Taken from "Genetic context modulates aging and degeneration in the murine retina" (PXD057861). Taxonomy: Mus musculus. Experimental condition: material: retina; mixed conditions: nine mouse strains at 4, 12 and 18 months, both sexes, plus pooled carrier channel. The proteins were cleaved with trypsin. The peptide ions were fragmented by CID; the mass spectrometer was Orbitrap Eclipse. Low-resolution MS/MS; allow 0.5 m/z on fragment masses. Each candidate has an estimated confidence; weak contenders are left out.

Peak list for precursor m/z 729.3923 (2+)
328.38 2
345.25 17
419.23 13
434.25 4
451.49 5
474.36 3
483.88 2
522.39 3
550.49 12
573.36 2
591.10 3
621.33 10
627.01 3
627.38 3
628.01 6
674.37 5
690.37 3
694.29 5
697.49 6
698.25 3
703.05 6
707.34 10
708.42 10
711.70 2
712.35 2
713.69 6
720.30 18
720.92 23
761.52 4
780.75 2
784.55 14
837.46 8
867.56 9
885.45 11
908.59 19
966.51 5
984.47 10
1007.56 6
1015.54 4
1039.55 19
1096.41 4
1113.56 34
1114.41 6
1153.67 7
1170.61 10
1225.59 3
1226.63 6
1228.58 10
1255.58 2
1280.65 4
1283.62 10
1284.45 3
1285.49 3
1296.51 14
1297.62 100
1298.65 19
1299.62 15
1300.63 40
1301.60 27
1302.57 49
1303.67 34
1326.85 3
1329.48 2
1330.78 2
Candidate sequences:
1) [TMTpro]-NMAYTVEGIR (prob. 0.99)
PTMs: a TMTpro tag on the N-terminus | Elemental formula: C57[13C]7H105N15[15N]2O19S | Precursor mass error: +2.2 ppm | Explained intensity: 35% | Bonds covered: 9 of 9 | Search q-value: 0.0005 | From protein: Cytochrome b-c1 complex subunit 2, mitochondrial (Uqcrc2, Q9DB77) | Species: Mus musculus | Neutral mass: 1456.770 Da | Specificity: one end was not made by the enzyme
Fragment annotation:
b7 1113.56
y9 1039.55
y8 908.59
prec-H2O²⁺ 720.30
y3 345.25
b4 784.55
b1 419.23
b2 550.49
b5 885.45
b8 1170.61
b6 984.47
b9 1283.62
b3 621.33
b5-H2O 867.56
y7 837.46
b8-NH3 1153.67
b7 iso1 1114.41
y6 674.37
b6-H2O 966.51
y4 474.36
a2 522.39
b9 iso1 1284.45
y5 573.36